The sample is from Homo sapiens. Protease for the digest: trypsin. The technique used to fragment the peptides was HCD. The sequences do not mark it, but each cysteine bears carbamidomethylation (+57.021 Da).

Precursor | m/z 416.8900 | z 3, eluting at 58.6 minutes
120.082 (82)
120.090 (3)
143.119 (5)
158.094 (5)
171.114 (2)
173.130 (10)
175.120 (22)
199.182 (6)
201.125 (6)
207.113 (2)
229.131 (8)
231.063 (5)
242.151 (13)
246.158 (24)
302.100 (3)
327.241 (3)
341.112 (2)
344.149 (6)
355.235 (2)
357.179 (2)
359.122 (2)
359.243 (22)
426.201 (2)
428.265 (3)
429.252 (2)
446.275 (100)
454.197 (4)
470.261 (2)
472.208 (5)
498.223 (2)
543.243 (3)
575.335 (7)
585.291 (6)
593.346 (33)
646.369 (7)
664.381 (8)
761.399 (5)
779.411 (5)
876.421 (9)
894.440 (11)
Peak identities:
120.082 Imm-F
143.119 int GL-CO
158.094 y1-NH3
171.114 int GL
173.130 int SL-CO
175.120 y1
201.125 int SL
229.131 y2-NH3
231.063 int DD
242.151 b3
246.158 y2
302.100 int DDA
327.241 a4
344.149 int IDD
355.235 b4
359.243 y3
428.265 y4-H2O
429.252 y4-NH3
446.275 y4
470.261 b5
575.335 y5-H2O
585.291 b6
593.346 y5
646.369 y6-H2O
664.381 y6
761.399 y7-H2O
779.411 y7
876.421 y8-H2O
894.440 y8
Interpretation: AGLIDDAFSLAR
Confidence in the match: 90%
Mods: none
Molecular formula: C55H89N15O18
Monoisotopic mass: 1247.6510 Da
Precursor mass error: -2.3 ppm
Matched intensity: 92%
Measured neutral mass: 1247.648 Da
Residues whose order the peaks leave open: A1-L3